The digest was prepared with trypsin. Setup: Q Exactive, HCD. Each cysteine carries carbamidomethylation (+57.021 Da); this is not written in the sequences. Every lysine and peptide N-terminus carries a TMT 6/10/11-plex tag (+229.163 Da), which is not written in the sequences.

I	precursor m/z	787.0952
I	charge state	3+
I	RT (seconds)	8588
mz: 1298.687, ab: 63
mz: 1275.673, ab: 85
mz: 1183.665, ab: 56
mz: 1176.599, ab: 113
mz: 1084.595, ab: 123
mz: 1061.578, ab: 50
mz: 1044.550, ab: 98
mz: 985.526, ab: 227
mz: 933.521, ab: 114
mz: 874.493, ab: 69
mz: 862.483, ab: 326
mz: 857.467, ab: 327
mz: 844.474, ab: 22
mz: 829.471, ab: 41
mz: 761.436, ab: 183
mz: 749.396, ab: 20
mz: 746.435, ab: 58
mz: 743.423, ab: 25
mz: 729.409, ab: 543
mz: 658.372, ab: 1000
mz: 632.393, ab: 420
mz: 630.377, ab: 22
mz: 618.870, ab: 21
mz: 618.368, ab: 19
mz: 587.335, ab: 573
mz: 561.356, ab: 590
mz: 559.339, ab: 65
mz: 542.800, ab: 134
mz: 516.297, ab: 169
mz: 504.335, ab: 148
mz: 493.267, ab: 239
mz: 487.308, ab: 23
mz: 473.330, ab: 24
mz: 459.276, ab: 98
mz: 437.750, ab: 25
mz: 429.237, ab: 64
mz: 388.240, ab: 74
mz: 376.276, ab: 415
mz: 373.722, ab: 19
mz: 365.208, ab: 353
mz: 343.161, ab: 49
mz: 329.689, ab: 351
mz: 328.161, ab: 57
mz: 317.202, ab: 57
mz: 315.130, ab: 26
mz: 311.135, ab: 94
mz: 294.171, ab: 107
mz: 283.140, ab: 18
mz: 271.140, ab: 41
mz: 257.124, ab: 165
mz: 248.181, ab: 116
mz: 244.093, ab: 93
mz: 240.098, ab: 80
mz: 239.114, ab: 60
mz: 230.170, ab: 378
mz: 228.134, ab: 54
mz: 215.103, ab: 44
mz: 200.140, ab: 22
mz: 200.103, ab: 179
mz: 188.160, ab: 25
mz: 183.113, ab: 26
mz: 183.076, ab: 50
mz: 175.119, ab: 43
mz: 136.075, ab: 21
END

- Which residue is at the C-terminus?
  Lysine, i.e. K.

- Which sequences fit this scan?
  SAAGAAAQQVVDQATEAGQK
Probability: 99%

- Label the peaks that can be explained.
  int. AQ: 200.103
int. QV-CO: 200.140
int. VD: 215.103
int. QV: 228.134
intact tag: 230.170
int. DQ: 244.093
int. QQ: 257.124
int. AAQ: 271.140
int. DQA: 315.130
b(1): 317.202
int. AQQ: 328.161
int. VDQ: 343.161
y(1): 376.276
b(2): 388.240
b(3): 459.276
y(2)-NH3: 487.308
y(2): 504.335
b(4): 516.297
a(5): 559.339
y(3): 561.356
b(5): 587.335
a(6): 630.377
y(4): 632.393
b(6): 658.372
b(7): 729.409
y(5)-H2O: 743.423
y(5): 761.436
a(8): 829.471
y(6)-H2O: 844.474
b(8): 857.467
y(6): 862.483
y(7): 933.521
b(9): 985.526
y(8)-NH3: 1044.550
y(8): 1061.578
b(10): 1084.595
y(9): 1176.599
b(11): 1183.665
y(10): 1275.673
b(12): 1298.687

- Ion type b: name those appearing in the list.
  b1, b2, b3, b4, b5, b6, b7, b8, b9, b10, b11 and b12.

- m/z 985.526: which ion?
  m/z 985.526 is assigned as b(9), that is, the first 9 residues (SAAGAAAQQ), charge 1+.